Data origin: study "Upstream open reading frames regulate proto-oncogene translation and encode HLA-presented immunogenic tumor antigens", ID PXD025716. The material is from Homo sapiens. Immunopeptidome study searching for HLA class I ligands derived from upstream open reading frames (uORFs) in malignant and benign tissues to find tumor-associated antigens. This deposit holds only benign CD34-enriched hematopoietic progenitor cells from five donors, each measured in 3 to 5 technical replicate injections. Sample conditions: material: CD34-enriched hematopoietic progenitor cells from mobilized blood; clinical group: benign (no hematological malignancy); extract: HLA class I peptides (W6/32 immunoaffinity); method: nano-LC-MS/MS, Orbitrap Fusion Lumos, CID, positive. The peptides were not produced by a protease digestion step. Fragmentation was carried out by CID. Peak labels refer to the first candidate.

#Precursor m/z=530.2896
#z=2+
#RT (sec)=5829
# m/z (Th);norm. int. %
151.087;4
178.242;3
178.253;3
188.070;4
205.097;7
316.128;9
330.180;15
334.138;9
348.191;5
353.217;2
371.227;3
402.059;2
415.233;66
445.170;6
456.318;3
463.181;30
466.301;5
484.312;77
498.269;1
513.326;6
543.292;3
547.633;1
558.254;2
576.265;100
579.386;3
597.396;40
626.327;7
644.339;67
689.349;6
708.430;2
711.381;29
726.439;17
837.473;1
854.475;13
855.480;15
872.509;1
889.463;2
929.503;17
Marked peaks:
205.097: y1 +W
334.138: y2 +E
463.181: y3 +E
576.265: y4 +L
689.349: y5 +I
889.463: y7 +SL
371.227: b4
484.312: b5 +I
597.396: b6 +L
726.439: b7 +E
855.480: b8 +E
316.128: y2-H2O
445.170: y3-H2O
558.254: y4-H2O
353.217: b4-H2O
466.301: b5-H2O
579.386: b6-H2O
708.430: b7-H2O
837.473: b8-H2O
456.318: a5
Candidates, best first:
  AVSLILEEW (99%)
Mods: none
Theoretical neutral mass: 1058.5648 Da
Error: -0.2 ppm
Bond coverage: 6 of 8
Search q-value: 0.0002
Residues whose order the peaks leave open: A1-V2, S3-L4
Probable co-eluting peptide: FSLPAQPLW, 2+, precursor 529.79. Ions: b3 348.191, y3 415.233, y4 543.292, b6 644.339, y6 711.381, b8 854.475